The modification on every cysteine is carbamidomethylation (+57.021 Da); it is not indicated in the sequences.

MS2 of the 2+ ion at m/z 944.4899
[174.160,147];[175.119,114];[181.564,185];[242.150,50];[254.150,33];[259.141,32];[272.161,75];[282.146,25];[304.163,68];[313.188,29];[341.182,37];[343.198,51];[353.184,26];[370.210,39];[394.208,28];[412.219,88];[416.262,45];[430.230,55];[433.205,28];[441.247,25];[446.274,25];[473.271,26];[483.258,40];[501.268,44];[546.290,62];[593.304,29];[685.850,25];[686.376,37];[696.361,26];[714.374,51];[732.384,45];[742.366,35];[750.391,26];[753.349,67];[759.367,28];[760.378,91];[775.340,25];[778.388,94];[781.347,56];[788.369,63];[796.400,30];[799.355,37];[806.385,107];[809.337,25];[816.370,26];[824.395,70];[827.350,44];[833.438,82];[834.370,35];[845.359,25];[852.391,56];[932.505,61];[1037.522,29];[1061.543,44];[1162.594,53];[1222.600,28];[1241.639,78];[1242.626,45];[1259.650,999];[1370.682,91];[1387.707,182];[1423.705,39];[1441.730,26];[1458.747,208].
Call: ASTK[+42.0106]AQPTEVSSILEER (99%)
Precursor mass error: +3.6 ppm
Bond coverage: 11 of 16
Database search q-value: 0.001
Protein match: ATP synthase subunit alpha, mitochondrial (ATP1, P07251)
Residues: 36-52
Measured neutral mass: 1886.965 Da
Termini: one end was not made by the enzyme
Order not fixed by the main ion series: A1-K4, S11-I13
Fragment annotation:
175.119  y1
242.150  internal K[+42.0106]A
254.150  internal TK[+42.0106]-H2O
272.161  internal TK[+42.0106]
304.163  y2
343.198  internal TK[+42.0106]A
370.210  internal K[+42.0106]AQ
412.219  b4-H2O
430.230  b4
433.205  y3
473.271  a5
483.258  b5-H2O
501.268  b5
546.290  y4
685.850  y12-NH3^2+
833.438  y7
932.505  y8
1037.522  b10-H2O
1061.543  y9
1162.594  y10
1241.639  y11-H2O
1242.626  y11-NH3
1259.650  y11
1370.682  y12-NH3
1387.707  y12
1441.730  y13-NH3
1458.747  y13

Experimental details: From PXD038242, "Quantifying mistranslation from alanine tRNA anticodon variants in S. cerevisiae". Sample: Saccharomyces cerevisiae. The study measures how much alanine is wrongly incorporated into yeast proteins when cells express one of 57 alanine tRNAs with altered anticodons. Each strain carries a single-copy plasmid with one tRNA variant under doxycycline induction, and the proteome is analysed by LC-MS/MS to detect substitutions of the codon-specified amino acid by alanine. Conditions of this sample: material: cells; medium: medium lacking leucine and uracil. Proteolytic enzyme: trypsin. Note that the data were acquired on Orbitrap Eclipse with HCD fragmentation.